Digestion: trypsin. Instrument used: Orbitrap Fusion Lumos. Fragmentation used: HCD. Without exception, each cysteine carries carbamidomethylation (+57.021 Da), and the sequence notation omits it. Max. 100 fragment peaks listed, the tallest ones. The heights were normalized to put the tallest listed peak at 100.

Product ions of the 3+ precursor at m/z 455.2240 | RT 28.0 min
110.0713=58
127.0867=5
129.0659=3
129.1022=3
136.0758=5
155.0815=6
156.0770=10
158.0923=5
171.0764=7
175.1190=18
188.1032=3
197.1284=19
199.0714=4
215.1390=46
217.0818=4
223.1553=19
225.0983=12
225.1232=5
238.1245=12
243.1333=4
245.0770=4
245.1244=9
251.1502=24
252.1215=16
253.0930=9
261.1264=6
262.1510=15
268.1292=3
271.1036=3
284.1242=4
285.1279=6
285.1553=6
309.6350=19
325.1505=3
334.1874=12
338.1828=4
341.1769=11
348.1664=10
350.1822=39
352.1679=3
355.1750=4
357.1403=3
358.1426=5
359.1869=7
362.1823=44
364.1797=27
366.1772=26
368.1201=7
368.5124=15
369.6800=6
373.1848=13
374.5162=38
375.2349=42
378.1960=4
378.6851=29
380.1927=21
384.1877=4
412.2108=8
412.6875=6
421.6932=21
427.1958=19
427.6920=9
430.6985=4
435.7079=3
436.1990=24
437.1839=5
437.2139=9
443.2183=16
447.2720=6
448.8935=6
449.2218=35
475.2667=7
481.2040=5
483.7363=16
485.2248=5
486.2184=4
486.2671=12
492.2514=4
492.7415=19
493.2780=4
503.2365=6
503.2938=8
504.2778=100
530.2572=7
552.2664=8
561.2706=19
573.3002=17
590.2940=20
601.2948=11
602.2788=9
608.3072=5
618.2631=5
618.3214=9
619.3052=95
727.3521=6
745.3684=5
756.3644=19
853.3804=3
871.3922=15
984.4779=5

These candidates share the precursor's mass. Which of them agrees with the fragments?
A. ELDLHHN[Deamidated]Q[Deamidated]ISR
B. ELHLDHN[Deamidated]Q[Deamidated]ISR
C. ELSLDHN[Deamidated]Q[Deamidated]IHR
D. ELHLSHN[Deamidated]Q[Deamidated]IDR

Answer: B, ELHLDHN[Deamidated]Q[Deamidated]ISR. A count of matched b and y ions gives 13 for A, 19 for B, 4 for C and 10 for D.

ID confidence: 0.99
Ions assigned: y_1 175.1190 | y_2 262.1510 | y_3 375.2349 | y_4 504.2778 | y_5 619.3052 | y_6 756.3644 | y_6 2+ 378.6851 | y_7 871.3922 | y_7 2+ 436.1990 | y_8 984.4779 | y_8 2+ 492.7415 | y_9 2+ 561.2706 | y_9 3+ 374.5162 | y_10 3+ 412.2108 | b_2 243.1333 | b_3 380.1927 | b_4 493.2780 | b_5 608.3072 | b_6 745.3684 | b_6 2+ 373.1848 | b_7 2+ 430.6985 | y_1-NH3 158.0923 | y_2-NH3 245.1244 | y_4-H2O 486.2671 | y_5-H2O 601.2948 | y_5-NH3 602.2788 | y_6-H2O 2+ 369.6800 | y_7-H2O 853.3804 | y_7-H2O 2+ 427.1958 | y_8-H2O 2+ 483.7363 | y_9-H2O 2+ 552.2664 | b_2-H2O 225.1232 | b_3-H2O 362.1823 | b_4-H2O 475.2667 | b_5-H2O 590.2940 | b_6-H2O 727.3521 | b_6-H2O 2+ 364.1797 | b_7-H2O 2+ 421.6932 | b_8-H2O 2+ 486.2184 | a_2 215.1390 | precursor-H2O 3+ 449.2218 | N[Deamidated]Q[Deamidated]-CO internal 217.0818 | LH-CO internal 223.1553 | DH-CO internal 225.0983 | N[Deamidated]Q[Deamidated] internal 245.0770 | LH internal 251.1502 | DH internal 253.0930 | HLD internal 366.1772 | DHN[Deamidated] internal 368.1201 | LDHN[Deamidated] internal 481.2040 | HLDH internal 503.2365 | immonium H 110.0713